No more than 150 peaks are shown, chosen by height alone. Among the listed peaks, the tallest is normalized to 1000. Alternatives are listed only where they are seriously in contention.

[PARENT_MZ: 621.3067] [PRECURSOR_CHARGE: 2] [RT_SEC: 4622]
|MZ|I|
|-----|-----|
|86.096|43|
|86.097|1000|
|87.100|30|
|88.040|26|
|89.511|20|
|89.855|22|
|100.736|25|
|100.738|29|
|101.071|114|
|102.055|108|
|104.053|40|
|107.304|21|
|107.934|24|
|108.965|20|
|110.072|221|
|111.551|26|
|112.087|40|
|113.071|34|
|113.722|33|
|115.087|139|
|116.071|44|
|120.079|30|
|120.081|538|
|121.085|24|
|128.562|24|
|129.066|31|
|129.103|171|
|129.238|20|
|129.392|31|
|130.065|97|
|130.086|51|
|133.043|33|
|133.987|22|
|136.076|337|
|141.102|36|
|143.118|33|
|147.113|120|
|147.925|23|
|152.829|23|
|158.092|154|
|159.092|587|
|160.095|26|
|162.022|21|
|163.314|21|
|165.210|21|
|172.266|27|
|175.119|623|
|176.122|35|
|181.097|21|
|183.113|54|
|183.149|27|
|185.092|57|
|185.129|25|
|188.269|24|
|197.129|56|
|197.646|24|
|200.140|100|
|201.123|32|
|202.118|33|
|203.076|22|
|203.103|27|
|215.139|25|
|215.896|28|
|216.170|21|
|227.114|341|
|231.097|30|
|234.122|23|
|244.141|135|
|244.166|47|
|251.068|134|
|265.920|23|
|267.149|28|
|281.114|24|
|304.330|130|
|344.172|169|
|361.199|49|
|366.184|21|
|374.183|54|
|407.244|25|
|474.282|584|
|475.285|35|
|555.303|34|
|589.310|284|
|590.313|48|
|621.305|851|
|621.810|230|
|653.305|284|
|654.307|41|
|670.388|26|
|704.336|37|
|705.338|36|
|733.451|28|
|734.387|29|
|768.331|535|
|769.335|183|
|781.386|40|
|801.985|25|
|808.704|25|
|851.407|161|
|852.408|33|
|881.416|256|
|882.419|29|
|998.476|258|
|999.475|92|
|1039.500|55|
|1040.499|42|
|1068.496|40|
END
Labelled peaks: 621.305 is prec²⁺, 175.119 is y_1, 159.092 is immonium W, 474.282 is y_3, 120.081 is immonium F, 768.331 is b_6, 227.114 is b_2-NH3, 653.305 is b_5, 589.310 is y_4, 998.476 is y_7, 881.416 is b_7, 621.810 is prec²⁺ 13C, 769.335 is b_6 13C, 344.172 is y_2-NH3, 851.407 is y_6, 158.092 is y_1-NH3, 244.141 is b_2, 999.475 is y_7 13C, 374.183 is b_3-NH3, 361.199 is y_2, 590.313 is y_4 13C, 86.096 is immonium L/I, 654.307 is b_5 13C, 112.087 is immonium R-NH3, 704.336 is y_5, 176.122 is y_1 13C, 475.285 is y_3 13C, 852.408 is y_6 13C, 882.419 is b_7 13C, 160.095 is immonium W 13C, 88.040 is immonium D, 121.085 is immonium F 13C
Rank 1: SRFFDDLWR (very strong, 99%)
Modified residues: none; Elemental formula: C58H80N16O15; Precursor error: -0.0 ppm; Bond coverage: 7 of 8; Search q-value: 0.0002; Order not shown by the fragments: S1-R2

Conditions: The proteins underwent trypsin digestion. Spectra from Q Exactive.